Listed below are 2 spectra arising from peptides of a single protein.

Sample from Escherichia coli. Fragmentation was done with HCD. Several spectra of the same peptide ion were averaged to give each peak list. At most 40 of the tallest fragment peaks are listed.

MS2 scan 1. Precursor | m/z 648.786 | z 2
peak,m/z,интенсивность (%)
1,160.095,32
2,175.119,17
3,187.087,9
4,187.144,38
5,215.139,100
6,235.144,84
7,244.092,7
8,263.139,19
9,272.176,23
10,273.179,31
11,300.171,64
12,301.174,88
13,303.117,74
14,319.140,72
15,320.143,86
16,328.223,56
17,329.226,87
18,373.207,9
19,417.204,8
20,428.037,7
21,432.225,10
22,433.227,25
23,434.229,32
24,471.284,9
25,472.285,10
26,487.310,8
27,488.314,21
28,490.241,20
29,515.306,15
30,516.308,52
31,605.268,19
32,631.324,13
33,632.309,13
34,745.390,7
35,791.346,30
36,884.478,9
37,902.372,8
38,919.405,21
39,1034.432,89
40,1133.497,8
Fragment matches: y7 1034.432; a2 235.144; y5 791.346; y6 919.405; y3 490.241; b2 263.139; y4 605.268; y1 175.119; y6-17 902.372; y8 1133.497
Peptide call: YVDQWDWER
Estimated probability: 99%

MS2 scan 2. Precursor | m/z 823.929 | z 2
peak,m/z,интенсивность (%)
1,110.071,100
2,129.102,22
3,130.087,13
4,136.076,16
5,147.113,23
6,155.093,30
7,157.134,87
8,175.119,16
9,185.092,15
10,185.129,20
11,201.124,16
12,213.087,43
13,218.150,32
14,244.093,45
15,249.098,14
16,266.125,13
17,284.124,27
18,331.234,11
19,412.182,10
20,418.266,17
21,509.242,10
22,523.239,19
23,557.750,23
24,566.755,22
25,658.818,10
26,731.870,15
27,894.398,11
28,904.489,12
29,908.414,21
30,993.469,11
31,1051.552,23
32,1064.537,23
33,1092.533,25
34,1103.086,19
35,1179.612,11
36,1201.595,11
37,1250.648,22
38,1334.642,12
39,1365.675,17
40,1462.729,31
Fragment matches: imm(H) 110.071; a2 157.134; internal PD 213.087; y2 218.150; y13 1462.729; internal PDA 284.124; b10 1092.533; y9 1051.552; y1 147.113; a10 1064.537; y1-18 129.102; y11 1250.648; b2 185.129; y12 1365.675; y4 418.266; y2-17 201.124; y13(2+) 731.870; internal PD-28 185.092; y1-17 130.087; y8 904.489; b8 894.398; b9 993.469; y3 331.234; y10 1179.612; internal PDAQ 412.182; b12(2+) 658.818
Peptide call: ALPDAQFEVVHSLAK and a sodium ion in place of a proton (+21.982 Da), position not fixed by the fragments
Estimated probability: 99%

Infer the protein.
Aspartate--ammonia ligase (asnA, P00963).

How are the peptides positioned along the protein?
ALPDAQFEVVHSLAK (61-75), YVDQWDWER (113-121).

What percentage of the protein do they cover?
They cover 7% of the protein, 24 of its 330 residues.